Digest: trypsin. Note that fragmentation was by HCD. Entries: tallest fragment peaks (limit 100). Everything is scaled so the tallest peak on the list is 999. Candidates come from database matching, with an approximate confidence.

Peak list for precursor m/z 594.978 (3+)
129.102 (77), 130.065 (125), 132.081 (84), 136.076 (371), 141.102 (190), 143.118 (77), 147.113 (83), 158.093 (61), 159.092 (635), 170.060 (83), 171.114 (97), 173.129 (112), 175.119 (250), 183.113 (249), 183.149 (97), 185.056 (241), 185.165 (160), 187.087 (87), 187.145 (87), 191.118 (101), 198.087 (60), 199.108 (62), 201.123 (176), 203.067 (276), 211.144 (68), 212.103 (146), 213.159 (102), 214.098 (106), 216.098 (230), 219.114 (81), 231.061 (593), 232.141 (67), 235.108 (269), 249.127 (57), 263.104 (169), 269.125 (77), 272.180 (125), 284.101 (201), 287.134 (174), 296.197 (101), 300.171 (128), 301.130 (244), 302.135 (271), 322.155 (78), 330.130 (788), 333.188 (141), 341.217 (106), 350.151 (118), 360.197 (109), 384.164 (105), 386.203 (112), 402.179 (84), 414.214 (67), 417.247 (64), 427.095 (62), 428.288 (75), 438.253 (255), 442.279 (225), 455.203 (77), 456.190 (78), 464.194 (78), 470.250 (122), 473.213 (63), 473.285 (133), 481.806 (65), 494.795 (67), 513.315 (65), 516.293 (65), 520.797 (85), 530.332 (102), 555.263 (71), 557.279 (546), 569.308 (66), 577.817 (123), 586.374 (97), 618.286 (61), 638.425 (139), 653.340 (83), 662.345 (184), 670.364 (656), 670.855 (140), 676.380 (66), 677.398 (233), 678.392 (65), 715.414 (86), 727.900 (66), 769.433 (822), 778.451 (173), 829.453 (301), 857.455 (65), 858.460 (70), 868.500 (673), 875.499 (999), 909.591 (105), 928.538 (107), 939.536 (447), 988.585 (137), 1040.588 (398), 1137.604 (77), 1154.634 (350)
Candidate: DDVIWNTAVVISHTGR
How sure: near certain
Formula: C78H123N23O25
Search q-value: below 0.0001
Residues whose order the peaks leave open: none
Annotation: 175.12 -> y1, 232.14 -> y2, 333.19 -> y3, 470.25 -> y4, 557.28 -> y5, 670.36 -> y6, 769.43 -> y7, 868.50 -> y8, 939.54 -> y9, 1040.59 -> y10, 520.80 -> y10^2, 1154.63 -> y11, 577.82 -> y11^2, 670.86 -> y12^2, 231.06 -> b2, 330.13 -> b3, 158.09 -> y1-17, 653.34 -> y6-17, 1137.60 -> y11-17, 569.31 -> y11-17^2, 662.35 -> y12-17^2, 203.07 -> a2, 302.14 -> a3, 143.12 -> int AV-28, 171.11 -> int AV, 173.13 -> int IS-28, 183.11 -> int IS-18, 185.17 -> int VI-28, 198.09 -> int NT-18, 201.12 -> int IS, 213.16 -> int VI, 216.10 -> int NT, 269.13 -> int NTA-18, 287.13 -> int NTA, 300.17 -> int IW, 301.13 -> int WN, 384.16 -> int WNT-18, 386.20 -> int NTAV, 402.18 -> int WNT, 414.21 -> int IWN, 473.21 -> int WNTA, 159.09 -> W immonium